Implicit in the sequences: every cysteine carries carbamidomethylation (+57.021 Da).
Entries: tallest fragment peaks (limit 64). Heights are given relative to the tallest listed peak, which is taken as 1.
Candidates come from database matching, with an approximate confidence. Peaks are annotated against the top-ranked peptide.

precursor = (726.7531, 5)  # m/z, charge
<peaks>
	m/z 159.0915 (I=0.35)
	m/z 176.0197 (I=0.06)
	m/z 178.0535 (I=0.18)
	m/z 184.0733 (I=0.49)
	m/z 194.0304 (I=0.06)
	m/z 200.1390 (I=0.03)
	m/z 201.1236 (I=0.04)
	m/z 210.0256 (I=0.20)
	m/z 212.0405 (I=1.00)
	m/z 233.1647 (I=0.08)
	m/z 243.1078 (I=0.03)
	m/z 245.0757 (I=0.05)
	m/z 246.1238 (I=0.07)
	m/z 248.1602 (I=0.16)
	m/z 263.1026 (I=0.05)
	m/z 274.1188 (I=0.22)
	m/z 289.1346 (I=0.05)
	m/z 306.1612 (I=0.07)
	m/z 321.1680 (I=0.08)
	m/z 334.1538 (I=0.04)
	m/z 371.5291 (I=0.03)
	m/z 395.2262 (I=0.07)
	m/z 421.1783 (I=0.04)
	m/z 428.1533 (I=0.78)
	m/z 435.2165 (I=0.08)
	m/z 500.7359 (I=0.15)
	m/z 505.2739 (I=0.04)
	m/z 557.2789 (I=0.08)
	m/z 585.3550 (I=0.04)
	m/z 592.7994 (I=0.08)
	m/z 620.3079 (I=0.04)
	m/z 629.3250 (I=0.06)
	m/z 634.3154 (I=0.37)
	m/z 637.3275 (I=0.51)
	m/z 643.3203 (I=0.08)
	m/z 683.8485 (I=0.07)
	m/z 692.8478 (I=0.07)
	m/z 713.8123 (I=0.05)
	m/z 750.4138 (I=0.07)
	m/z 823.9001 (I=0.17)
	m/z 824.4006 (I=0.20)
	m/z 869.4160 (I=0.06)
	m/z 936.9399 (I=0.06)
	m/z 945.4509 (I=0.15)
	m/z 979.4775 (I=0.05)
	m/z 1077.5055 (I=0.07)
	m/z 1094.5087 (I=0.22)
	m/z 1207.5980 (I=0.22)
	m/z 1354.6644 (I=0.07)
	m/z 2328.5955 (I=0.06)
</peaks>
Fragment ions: imm(W) at 159.0915, int TV at 201.1236, int NQ at 243.1078, int DE at 245.0757, int SW-CO at 246.1238, y2 at 248.1602, int FD at 263.1026, int SW at 274.1188, b8+++ at 334.1538, y3 at 395.2262, b7++ at 435.2165, b8++ at 500.7359, y4-H2O at 505.2739, b9++ at 557.2789, b10++ at 592.7994, y5-NH3 at 620.3079, b11-H2O++ at 634.3154, y5 at 637.3275, b11++ at 643.3203, b12-H2O++ at 683.8485, b12++ at 692.8478, y6 at 750.4138, b14++ at 823.9001, b14++ isotope at 824.4006, b7 at 869.4160, b16-NH3++ at 936.9399, b16++ at 945.4509, y8 at 979.4775, y9 at 1094.5087, y10 at 1207.5980, y11 at 1354.6644
ID: NVNKEFHMLATVFDENLSWFLDDNINQFTK [99%]
Calculated mass: 3628.7297 Da
Mass error: -0.2 ppm
Explained intensity: 54%
Backbone bonds with an ion: 16 of 29
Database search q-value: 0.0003
Taxon: Salmo salar
Measured neutral mass: 3628.729 Da
Order not fixed by the main ion series: N1-H7, F13-D14, E15-N16, L17-W19, D23-N24, N26-Q27, T29-K30

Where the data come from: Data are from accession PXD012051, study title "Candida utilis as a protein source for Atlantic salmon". Sample: Salmo salar. Sample details: material: blood plasma. The digestion used trypsin. The measurements were made on Q Exactive.